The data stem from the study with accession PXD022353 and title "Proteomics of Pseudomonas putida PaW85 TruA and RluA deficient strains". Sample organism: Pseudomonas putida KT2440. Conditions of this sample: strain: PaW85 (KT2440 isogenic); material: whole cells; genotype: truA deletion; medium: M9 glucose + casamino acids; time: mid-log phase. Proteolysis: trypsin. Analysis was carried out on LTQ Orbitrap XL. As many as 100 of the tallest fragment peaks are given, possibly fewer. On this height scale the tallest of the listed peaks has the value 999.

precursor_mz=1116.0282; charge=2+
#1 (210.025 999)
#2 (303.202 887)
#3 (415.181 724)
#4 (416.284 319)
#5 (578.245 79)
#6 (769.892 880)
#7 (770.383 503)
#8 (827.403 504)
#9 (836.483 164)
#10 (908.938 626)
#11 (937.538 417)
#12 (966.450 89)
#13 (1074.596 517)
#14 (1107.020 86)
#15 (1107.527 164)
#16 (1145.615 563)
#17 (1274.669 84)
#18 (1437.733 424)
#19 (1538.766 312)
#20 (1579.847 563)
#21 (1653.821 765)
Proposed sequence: ADIDYN(deam)TYEAHTTYGVIGVK
ID confidence: confident
Modifications: deamidation on N6
Molecular formula: C100H147N23O35
Monoisotopic mass: 2230.0430 Da
Precursor mass error: -0.5 ppm
Explained intensity: 79%
Backbone bonds with an ion: 12 of 19
Neutral mass: 2230.042 Da
Order not shown by the fragments: A1-I3, T13-V16, G18-K20
Peak identities:
  303.20 y3
  415.18 b4
  416.28 y4
  578.25 b5
  769.89 y14²⁺
  827.40 y15²⁺
  836.48 y8
  908.94 y16²⁺
  937.54 y9
  966.45 y17²⁺
  1074.60 y10
  1107.02 parent-H2O²⁺
  1107.53 parent-NH3²⁺
  1145.62 y11
  1274.67 y12
  1437.73 y13
  1538.77 y14
  1653.82 y15